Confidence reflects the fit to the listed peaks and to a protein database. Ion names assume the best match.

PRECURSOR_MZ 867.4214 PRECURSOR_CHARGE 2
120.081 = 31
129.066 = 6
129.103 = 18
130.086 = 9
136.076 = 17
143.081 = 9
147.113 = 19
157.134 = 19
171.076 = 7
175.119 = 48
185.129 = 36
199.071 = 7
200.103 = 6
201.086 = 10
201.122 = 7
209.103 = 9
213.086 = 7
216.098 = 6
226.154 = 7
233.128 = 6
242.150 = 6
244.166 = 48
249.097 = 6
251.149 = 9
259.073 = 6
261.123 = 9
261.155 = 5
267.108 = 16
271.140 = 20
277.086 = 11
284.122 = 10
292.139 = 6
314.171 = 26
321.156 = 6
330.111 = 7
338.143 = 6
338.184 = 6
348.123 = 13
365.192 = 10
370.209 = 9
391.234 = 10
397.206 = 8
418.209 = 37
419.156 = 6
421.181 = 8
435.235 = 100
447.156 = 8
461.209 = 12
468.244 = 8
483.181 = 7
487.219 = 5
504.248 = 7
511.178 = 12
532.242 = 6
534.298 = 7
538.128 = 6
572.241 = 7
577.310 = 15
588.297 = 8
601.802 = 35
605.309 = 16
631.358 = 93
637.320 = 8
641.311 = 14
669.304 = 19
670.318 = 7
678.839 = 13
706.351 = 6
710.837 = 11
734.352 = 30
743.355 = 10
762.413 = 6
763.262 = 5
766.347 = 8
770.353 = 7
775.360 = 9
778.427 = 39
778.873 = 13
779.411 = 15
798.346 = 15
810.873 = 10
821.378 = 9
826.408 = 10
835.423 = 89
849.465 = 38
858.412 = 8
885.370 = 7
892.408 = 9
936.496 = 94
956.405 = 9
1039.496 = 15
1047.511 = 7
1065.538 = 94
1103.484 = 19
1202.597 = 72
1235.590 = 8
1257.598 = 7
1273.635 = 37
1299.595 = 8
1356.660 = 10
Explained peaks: y1 +R 175.119 | y2 +Y 338.184 | y3 +P 435.235 | y4 +V 534.298 | y5 +P 631.358 | y6 +F 778.427 | y7 +A 849.465 | y8 +S 936.496 | y9 +E 1065.538 | y10 +H 1202.597 | y10²⁺ 601.802 | y11 +A 1273.635 | y11²⁺ 637.320 | y12²⁺ +M[Oxidation] 710.837 | y13²⁺ +E 775.360 | y14²⁺ +A 810.873 | b2 +LA 185.129 | b3 +E 314.171 | b4 +M[Oxidation] 461.209 | b5 +A 532.242 | b6 +H 669.304 | b7 +E 798.346 | b8 +S 885.370 | b10 +AF 1103.484 | b12 +PV 1299.595 | y2-NH3 321.156 | y3-NH3 418.209 | y12-CH4SO²⁺ 678.839 | y13-CH4SO²⁺ 743.355 | y13-H2O²⁺ 766.347 | b4-CH4SO 397.206 | b5-CH4SO 468.244 | b6-CH4SO 605.309 | b7-CH4SO 734.352 | b8-CH4SO 821.378 | a2 157.134 | a5 504.248 | a6 641.311 | a7 770.353 | p-CH4SO²⁺ 835.423 | p-H2O²⁺ 858.412 | int(AE) 201.086 | int(AH) 209.103 | int(PY-CO) 233.128 | int(HE-H2O) 249.097 | int(EM[Oxidation]-H2O) 259.073 | int(PY) 261.123 | int(HE) 267.108 | int(EM[Oxidation]) 277.086 | int(AEM[Oxidation]-H2O) 330.111 | int(AEM[Oxidation]) 348.123 | imm(F) 120.081 | imm(Y) 136.076
Interpretation: LAEM[Oxidation]AHESAFPVPYR, confident, 99%
Modified residues: oxidation on M4
Molecular formula: C78H116N20O23S
Mass error: +2.3 ppm
Intensity explained: 74%
Bonds covered: 14 of 14
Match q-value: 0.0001
Protein: 32 kDa GBP (lec-2, Q20684)
Organism: Caenorhabditis elegans
Order not shown by the fragments: none

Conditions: Species listed for the study: Caenorhabditis elegans and Homo sapiens. The proteins underwent trypsin digestion. Tandem mass spectra were obtained on Q Exactive HF by means of HCD fragmentation.